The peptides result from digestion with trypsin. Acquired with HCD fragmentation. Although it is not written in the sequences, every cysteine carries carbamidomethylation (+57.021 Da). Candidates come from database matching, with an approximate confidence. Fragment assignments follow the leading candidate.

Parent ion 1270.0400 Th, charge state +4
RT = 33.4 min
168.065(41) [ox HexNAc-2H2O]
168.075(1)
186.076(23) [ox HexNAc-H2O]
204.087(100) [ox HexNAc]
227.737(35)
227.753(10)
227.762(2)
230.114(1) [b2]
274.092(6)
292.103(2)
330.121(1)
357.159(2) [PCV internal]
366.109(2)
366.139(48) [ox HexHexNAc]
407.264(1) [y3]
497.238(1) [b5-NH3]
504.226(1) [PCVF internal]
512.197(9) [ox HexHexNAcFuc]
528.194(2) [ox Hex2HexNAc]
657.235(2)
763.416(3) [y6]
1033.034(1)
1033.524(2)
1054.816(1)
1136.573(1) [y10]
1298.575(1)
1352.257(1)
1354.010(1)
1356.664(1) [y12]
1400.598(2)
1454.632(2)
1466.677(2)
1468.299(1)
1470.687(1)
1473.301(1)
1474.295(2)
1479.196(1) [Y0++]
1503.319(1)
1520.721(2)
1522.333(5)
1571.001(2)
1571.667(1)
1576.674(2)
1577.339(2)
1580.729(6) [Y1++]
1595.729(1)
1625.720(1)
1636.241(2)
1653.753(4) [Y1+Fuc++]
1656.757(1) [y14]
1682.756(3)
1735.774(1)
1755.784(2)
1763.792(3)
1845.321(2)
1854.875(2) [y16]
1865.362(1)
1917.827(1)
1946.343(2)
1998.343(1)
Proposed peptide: TQLGNCSGIGDPTHYGYSTGQPCVFIK plus an N-glycan near 2118 Da; its composition is open, taking the precursor as the M+2 isotope peak
Conf.: fairly high